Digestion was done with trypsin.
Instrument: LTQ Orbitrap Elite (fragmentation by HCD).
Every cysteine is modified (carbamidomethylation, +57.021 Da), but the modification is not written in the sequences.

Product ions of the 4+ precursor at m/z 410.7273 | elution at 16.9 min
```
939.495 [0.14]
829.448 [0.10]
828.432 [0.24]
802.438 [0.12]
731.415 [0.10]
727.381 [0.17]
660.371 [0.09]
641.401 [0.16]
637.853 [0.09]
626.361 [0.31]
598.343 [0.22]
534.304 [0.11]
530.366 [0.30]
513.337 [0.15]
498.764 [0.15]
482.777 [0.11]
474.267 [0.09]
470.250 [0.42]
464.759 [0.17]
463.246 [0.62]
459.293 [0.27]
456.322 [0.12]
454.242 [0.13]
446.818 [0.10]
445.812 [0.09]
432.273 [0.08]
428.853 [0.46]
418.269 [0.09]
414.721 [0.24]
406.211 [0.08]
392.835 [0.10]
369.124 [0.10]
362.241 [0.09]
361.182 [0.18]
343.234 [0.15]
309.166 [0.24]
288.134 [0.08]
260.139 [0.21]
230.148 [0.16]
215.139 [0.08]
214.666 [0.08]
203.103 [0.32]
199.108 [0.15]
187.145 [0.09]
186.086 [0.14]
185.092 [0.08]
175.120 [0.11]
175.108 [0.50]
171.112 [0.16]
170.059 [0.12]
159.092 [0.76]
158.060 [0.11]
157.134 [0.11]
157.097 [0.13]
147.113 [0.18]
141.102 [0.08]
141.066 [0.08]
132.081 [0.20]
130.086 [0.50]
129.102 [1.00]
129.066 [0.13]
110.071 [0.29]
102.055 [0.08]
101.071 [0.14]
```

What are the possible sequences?
TTWAIKHAASNPSKK
Match confidence: 99%

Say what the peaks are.
- Imm-H, 110.071
- y1-H2O, 129.102
- y1-NH3, 130.086
- y1, 147.113
- Imm-W, 159.092
- a2, 175.108
- b2-H2O, 185.092
- b2, 203.103
- y4²⁺, 230.148
- a3, 361.182
- y3, 362.241
- y4, 459.293
- y9²⁺, 470.250
- y10²⁺, 534.304
- y12²⁺, 626.361
- y6, 660.371
- y7, 731.415
- y8, 802.438
- y9, 939.495

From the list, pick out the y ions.
y1, y3, y4, y6, y7, y8, y9, y10 and y12.

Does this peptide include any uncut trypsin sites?
No cut occurred after K6 and K14, so the count is 2.